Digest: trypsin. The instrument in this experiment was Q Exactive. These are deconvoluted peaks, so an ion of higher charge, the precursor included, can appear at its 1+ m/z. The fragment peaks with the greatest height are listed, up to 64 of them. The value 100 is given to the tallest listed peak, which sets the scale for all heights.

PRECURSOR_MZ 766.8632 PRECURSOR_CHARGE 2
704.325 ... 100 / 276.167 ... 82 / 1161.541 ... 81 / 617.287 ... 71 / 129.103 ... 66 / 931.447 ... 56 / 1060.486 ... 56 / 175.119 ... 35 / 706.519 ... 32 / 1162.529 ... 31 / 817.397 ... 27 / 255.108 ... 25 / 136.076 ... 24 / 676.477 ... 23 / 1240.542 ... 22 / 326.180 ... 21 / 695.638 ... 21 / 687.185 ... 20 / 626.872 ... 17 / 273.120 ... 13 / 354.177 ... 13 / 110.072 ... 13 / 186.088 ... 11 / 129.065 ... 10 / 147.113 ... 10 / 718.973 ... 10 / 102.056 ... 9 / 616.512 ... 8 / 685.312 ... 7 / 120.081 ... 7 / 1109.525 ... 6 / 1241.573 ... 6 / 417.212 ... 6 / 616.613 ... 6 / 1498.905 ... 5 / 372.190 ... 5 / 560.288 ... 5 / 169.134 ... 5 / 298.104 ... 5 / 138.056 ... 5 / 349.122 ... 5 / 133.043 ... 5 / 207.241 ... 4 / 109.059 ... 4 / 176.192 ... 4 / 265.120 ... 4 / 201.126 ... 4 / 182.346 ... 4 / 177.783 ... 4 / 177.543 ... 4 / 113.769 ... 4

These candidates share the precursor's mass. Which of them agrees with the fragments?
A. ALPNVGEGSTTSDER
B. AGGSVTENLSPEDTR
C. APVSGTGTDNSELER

Option B, AGGSVTENLSPEDTR. Number of matched b and y ions: 1 for A, 12 for B and 1 for C.

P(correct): 99%
What each peak is: 175.119 [y1 +R] | 276.167 [y2 +T] | 617.287 [y5 +PED] | 704.325 [y6 +S] | 817.397 [y7 +L] | 931.447 [y8 +N] | 1060.486 [y9 +E] | 1161.541 [y10 +T] | 129.065 [b2 +AG] | 186.088 [b3 +G] | 273.120 [b4 +S] | 372.190 [b5 +V] | 255.108 [b4-H2O] | 354.177 [b5-H2O] | 1240.542 [b13-NH3] | 102.056 [E immonium]